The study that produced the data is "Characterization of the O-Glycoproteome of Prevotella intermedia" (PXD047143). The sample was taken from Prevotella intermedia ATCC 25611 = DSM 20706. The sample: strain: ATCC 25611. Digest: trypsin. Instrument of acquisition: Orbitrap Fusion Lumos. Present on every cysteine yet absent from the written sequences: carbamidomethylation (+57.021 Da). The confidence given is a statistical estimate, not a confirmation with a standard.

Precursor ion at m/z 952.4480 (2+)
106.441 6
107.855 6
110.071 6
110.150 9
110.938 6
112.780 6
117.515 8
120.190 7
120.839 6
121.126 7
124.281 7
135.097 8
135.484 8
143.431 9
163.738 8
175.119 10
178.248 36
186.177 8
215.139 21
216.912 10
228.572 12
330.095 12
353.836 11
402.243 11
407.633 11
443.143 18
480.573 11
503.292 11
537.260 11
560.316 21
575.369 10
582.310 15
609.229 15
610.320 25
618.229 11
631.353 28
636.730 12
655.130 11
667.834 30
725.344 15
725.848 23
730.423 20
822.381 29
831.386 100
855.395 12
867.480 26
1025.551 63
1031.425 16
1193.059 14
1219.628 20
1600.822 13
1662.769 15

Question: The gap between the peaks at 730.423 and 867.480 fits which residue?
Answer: The distance between the peaks is 137.057, which fits the residue mass of histidine (H), 137.059.

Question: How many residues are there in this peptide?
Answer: It has 19 residues.

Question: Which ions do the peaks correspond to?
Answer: y1 (175.119), y4 (402.243), y5 (503.292), y6 (560.316), y7 (631.353), y8 (730.423), y9 (867.480), y11 (1025.551), y13 (1219.628), y13(2+) (610.320), y14(2+) (667.834), y15(2+) (725.344), y17(2+) (831.386), y17-H2O(2+) (822.381), a2 (215.139), PDDD internal (443.143), H immonium (110.071), y15(2+) iso1 (725.848)

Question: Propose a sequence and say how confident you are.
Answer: IEPDDDGHGTHVAGTVGAR 0.99

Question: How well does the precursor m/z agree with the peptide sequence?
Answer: The expected m/z is 952.4483, making the error -0.3 ppm.

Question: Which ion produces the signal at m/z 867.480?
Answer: For m/z 867.480, the assignment is y9: the last 9 residues (HVAGTVGAR), charge 1+.